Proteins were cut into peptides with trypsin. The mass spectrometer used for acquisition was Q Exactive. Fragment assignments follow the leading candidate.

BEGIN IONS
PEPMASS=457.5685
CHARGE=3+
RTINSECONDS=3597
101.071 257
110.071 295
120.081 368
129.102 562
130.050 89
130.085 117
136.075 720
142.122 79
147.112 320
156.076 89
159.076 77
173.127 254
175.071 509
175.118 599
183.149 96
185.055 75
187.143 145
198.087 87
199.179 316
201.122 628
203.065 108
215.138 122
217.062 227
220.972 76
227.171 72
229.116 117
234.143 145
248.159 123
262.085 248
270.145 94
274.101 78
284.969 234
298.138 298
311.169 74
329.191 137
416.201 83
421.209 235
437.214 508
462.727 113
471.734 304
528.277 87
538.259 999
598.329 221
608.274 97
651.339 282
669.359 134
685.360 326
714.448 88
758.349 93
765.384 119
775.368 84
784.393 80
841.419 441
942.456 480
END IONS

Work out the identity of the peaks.
147.112 (y1), 234.143 (y2), 598.329 (y5), 669.359 (y6), 784.393 (y7), 841.419 (y8), 421.209 (y8++), 942.456 (y9), 471.734 (y9++), 528.277 (y10++), 203.065 (b2), 129.102 (y1-H2O), 130.085 (y1-NH3), 462.727 (y9-H2O++), 185.055 (b2-H2O), 298.138 (b3-H2O), 175.071 (a2), 274.101 (int. TGD), 110.071 (imm. H)

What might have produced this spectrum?
1. DSIITGDAHNISK [0.99]